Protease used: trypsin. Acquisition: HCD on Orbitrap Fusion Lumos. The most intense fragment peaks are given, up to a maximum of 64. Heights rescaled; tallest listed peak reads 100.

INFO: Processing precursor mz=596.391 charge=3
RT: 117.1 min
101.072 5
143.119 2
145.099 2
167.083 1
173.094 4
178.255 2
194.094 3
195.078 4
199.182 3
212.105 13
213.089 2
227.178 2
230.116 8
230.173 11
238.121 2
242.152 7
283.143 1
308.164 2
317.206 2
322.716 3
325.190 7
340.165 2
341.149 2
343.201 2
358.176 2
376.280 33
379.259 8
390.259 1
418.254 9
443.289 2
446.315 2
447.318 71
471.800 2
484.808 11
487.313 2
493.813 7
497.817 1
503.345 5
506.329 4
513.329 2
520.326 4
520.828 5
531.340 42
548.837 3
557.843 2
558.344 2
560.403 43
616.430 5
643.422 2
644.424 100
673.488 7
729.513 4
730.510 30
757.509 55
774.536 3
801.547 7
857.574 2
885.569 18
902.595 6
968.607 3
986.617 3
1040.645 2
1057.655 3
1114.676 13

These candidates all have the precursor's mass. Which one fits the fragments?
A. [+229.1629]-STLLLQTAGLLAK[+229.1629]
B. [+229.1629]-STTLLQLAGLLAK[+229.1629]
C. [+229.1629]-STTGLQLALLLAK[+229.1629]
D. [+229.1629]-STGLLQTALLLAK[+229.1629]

A; [+229.1629]-STLLLQTAGLLAK[+229.1629].

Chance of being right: 99%
Annotation: Imm-Q 101.072 | TA-CO internal 145.099 | TA internal 173.094 | LL-CO internal 199.182 | QT-H2O internal 212.105 | LL internal 227.178 | QT internal 230.116 | whole tag 230.173 | LQ internal 242.152 | b1 317.206 | LQT-H2O internal 325.190 | LQT internal 343.201 | QTAG internal 358.176 | y1 376.280 | a2 390.259 | b2 418.254 | y7-NH3 2+ 443.289 | y2 447.318 | a3 503.345 | b3-H2O 513.329 | b3 531.340 | y3 560.403 | a4 616.430 | b4 644.424 | y4 673.488 | a5 729.513 | y5 730.510 | b5 757.509 | y6 801.547 | a6 857.574 | b6 885.569 | y7 902.595 | b7-H2O 968.607 | b7 986.617 | b8 1057.655 | b9 1114.676